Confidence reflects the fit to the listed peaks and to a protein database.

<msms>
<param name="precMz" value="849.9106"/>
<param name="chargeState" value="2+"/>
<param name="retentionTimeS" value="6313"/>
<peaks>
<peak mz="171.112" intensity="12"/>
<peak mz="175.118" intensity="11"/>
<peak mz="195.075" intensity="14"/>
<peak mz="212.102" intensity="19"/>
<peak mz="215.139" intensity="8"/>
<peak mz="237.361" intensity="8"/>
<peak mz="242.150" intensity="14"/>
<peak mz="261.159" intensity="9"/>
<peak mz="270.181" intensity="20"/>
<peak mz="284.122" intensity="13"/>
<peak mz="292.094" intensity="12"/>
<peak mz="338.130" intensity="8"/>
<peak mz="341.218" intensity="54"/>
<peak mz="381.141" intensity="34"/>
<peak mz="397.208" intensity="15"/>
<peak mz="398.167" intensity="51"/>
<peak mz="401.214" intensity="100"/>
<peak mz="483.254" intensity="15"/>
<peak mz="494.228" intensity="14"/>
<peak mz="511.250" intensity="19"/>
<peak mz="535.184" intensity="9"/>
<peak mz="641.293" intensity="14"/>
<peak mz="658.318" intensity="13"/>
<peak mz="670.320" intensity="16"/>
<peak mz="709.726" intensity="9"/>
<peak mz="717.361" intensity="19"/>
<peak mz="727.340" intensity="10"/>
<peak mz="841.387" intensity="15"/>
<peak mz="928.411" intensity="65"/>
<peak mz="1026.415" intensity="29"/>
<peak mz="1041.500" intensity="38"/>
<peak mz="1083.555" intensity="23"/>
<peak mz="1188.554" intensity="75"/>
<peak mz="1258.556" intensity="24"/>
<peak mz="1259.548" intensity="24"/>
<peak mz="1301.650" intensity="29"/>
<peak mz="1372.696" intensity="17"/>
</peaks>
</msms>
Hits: {"NPDAIFLSNGPGDPER": 0.99}
Modified residues: none; Theoretical neutral mass: 1697.8009 Da; Intensity explained: 69%; Backbone bonds with an ion: 11 of 15; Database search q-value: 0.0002; Protein match: Carbamoyl phosphate synthase small chain (carA, O66727); Location: 228-243
Peak assignments: 401.214 y3, 1188.554 y11, 928.411 y9, 398.167 b4, 1041.500 y10, 381.141 b4-NH3, 1301.650 y12, 511.250 b5, 212.102 b2, 1372.696 y13, 670.320 y6, 483.254 a5, 841.387 y8, 397.208 int. PDAI, 195.075 b2-NH3, 494.228 b5-NH3, 641.293 b6-NH3, 658.318 b6, 284.122 int. PDA, 175.118 y1, 727.340 y7, 261.159 int. IF

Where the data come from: Biological source: Aquifex aeolicus. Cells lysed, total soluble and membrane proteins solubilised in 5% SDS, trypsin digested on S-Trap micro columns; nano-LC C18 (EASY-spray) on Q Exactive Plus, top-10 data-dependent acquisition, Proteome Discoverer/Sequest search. Cleavage enzyme: trypsin. The technique used to fragment the peptides was HCD.